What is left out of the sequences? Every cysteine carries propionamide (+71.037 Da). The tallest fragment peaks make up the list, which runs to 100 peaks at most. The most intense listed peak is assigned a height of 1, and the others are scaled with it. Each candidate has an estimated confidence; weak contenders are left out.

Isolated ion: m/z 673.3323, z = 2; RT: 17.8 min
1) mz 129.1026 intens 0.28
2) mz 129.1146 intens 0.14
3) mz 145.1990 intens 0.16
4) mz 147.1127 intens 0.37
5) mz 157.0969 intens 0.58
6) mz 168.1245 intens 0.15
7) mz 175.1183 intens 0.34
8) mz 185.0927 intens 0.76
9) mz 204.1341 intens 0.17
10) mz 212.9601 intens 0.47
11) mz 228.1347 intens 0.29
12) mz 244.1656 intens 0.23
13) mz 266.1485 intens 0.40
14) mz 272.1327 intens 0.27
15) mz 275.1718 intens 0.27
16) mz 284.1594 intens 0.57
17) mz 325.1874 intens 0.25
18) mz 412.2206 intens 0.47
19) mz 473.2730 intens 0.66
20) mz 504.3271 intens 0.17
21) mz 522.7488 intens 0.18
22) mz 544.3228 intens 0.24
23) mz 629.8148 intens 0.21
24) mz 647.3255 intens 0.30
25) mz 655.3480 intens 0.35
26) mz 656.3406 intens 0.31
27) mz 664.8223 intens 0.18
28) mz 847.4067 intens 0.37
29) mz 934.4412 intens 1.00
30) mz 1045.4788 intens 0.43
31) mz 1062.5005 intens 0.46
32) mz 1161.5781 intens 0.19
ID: SPVQSAESSPTAGK 0.99
Mods: none
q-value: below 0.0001
Taxon: Bos taurus
Stretches of unproven order: A6-E7, P10-T11
Fragment assignments: 934.4412 is y10, 185.0927 is b2, 473.2730 is y5, 157.0969 is a2, 284.1594 is b3, 412.2206 is b4, 1062.5005 is y11, 1045.4788 is y11-NH3, 266.1485 is b3-H2O, 847.4067 is y9, 147.1127 is y1, 647.3255 is y7, 228.1347 is int. VQ, 129.1026 is y1-H2O, 275.1718 is y3, 325.1874 is int. PVQ, 629.8148 is y13^2, 1161.5781 is y12, 522.7488 is y11-H2O^2, 664.8223 is prec-NH3^2, 204.1341 is y2

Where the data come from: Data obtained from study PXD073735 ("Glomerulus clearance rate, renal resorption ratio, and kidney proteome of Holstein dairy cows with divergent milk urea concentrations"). Biological source: Bos taurus. Sample conditions: strain: German Holstein; material: kidney cortex and medulla; medium: total mixed ration, 15% crude protein. The peptides come from proteins digested with trypsin. The measurements were made on Q Exactive HF.